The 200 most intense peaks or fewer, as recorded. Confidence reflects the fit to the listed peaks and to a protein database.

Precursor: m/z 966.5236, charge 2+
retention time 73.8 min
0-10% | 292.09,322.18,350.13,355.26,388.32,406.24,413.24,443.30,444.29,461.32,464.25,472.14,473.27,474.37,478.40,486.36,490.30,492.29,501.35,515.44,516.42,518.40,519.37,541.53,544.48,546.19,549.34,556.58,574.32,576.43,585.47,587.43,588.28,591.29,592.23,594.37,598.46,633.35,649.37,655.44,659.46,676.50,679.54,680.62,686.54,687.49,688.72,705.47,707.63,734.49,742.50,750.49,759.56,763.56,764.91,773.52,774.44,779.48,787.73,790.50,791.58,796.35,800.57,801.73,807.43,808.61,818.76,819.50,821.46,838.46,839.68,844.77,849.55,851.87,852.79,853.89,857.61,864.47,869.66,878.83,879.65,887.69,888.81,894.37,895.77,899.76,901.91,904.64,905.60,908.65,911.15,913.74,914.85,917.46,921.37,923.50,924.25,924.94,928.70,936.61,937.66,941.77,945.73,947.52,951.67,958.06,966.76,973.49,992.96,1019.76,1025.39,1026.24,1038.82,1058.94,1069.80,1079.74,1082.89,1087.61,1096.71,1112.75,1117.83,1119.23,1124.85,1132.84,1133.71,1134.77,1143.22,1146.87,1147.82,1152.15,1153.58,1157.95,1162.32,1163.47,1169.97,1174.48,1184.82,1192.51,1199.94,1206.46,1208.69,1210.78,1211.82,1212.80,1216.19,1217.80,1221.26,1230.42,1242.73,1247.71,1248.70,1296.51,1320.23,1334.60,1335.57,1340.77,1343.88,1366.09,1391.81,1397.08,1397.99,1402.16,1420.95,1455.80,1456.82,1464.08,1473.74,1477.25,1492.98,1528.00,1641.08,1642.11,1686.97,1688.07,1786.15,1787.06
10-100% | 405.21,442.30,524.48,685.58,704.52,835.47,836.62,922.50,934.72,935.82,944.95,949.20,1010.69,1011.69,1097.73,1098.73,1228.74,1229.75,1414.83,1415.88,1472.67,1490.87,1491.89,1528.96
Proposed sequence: YQLLWMSPLDSGVPVVK, very likely
Mods: none; Mass error: +5.2 ppm; Matched intensity: 60%; Bonds covered: 13 of 16; Source protein: 5-demethoxyubiquinone hydroxylase, mitochondrial (Tb03.48K5.620, Q582P6); Residues: 45-61; Taxon: Trypanosoma brucei; Residues the ladder does not order: Y1-Q2, P14-V15, V16-K17
Matched peaks:
  442.30 y4
  541.53 y5
  598.46 y6
  685.58 y7
  800.57 y8
  1010.69 y10
  1097.73 y11
  1228.74 y12
  1414.83 y13
  1528.00 y14
  1641.08 y15
  405.21 b3
  518.40 b4
  704.52 b5
  835.47 b6
  922.50 b7
  1019.76 b8
  1247.71 b10
  1490.87 b13
  1686.97 b15
  524.48 y5-NH3
  1079.74 y11-H2O
  1210.78 y12-H2O
  388.32 b3-NH3
  501.35 b4-NH3
  904.64 b7-H2O
  1472.67 b13-H2O
  676.50 a5
  406.24 b3 isotope
  443.30 y4 isotope
  519.37 b4 isotope
  705.47 b5 isotope
  801.73 y8 isotope
  836.62 b6 isotope
  923.50 b7 isotope
  1011.69 y10 isotope
  1098.73 y11 isotope
  1211.82 y12-H2O isotope
  1229.75 y12 isotope
  1248.70 b10 isotope
  1415.88 y13 isotope
  1491.89 b13 isotope
  1642.11 y15 isotope
  1688.07 b15 isotope

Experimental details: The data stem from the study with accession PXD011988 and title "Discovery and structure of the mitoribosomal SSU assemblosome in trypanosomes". The sample derives from Trypanosoma brucei brucei TREU927. Sample details: strain: TREU927; material: affinity-purified mitoribosomal small subunit assembly intermediate. Cleavage enzyme: trypsin. The instrument in this experiment was LTQ Orbitrap Elite. Low-resolution MS/MS; allow 0.5 m/z on fragment masses.